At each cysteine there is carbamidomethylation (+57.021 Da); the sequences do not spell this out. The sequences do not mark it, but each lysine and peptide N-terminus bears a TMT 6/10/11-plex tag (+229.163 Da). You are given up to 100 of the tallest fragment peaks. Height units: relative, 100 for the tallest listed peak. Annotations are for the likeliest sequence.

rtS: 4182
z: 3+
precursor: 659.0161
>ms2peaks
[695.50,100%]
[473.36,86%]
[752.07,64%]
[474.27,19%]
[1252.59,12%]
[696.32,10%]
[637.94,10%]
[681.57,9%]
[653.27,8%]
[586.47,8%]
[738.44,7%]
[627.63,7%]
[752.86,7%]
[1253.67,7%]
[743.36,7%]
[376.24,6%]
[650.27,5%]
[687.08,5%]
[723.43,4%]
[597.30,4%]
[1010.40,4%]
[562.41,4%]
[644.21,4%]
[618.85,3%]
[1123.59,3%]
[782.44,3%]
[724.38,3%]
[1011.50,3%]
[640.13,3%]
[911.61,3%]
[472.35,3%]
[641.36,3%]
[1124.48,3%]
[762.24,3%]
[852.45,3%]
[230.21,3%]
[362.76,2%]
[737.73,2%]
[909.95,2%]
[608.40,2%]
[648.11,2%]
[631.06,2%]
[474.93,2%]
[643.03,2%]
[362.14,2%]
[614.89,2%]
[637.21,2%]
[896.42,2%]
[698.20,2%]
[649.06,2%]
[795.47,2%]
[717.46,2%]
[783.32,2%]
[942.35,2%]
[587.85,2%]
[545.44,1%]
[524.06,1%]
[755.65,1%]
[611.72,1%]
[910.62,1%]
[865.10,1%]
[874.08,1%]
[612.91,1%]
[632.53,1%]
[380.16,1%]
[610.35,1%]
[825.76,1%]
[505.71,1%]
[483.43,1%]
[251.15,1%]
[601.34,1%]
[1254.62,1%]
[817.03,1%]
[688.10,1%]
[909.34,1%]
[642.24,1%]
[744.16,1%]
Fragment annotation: y1 376.24; y2 473.36; y3 586.47; y4 723.43; y5 852.45; y8²⁺ 597.30; b3 653.27; b4 782.44; b6 1010.40; b7 1123.59; b7²⁺ 562.41; b8 1252.59; b9²⁺ 695.50; b10²⁺ 752.07; y2 iso1 474.27; b4 iso1 783.32; b6 iso1 1011.50; b7 iso1 1124.48; b8 iso1 1253.67
ID: YMEENNLEHIPK - 99%
PTMs: only the fixed ones; Bond coverage: 8 of 11; Source protein: Oxysterol-binding protein-related protein 6 (OSBPL6, Q9BZF3); Location: 885-896; Organism: Homo sapiens; Observed mass: 1974.026 Da; Residues whose order the peaks leave open: Y1-E3

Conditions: The sample under study is from Homo sapiens. Recorded for this sample: fraction: 18. Digestion of the proteins employed trypsin. Instrument used: Orbitrap Fusion Lumos. Fragmentation used: CID. Expect fragment mass errors of up to 0.5 m/z.